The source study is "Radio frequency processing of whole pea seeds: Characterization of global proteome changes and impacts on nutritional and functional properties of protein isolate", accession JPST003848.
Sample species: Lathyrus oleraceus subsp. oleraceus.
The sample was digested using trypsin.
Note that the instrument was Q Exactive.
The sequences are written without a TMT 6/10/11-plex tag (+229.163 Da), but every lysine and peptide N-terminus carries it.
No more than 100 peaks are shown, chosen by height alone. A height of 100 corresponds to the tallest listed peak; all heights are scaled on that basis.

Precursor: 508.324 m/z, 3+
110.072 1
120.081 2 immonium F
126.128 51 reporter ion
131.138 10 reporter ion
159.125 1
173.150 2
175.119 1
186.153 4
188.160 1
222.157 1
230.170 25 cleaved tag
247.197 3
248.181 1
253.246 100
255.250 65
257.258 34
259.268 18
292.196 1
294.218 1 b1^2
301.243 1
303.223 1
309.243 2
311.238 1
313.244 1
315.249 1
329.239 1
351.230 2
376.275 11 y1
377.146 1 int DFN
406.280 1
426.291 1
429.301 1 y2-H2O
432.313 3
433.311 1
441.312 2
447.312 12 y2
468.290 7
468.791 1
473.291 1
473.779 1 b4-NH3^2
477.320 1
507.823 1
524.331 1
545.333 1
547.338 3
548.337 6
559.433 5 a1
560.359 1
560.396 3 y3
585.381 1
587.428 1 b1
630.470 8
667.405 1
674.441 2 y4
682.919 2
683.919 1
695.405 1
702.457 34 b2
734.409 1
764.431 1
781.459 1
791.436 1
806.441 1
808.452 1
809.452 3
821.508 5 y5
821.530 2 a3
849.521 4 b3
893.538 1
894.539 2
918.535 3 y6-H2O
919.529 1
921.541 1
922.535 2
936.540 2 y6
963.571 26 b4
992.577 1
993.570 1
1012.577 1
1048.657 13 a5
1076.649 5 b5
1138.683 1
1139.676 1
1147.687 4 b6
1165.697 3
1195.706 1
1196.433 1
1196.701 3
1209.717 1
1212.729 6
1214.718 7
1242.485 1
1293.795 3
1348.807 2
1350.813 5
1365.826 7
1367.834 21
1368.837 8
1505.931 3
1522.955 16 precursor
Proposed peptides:
  KDFNLAK, probability 0.98
Explained intensity: 39% | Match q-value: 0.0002 | Precursor neutral mass: 1521.950 Da | Order not fixed by the main ion series: none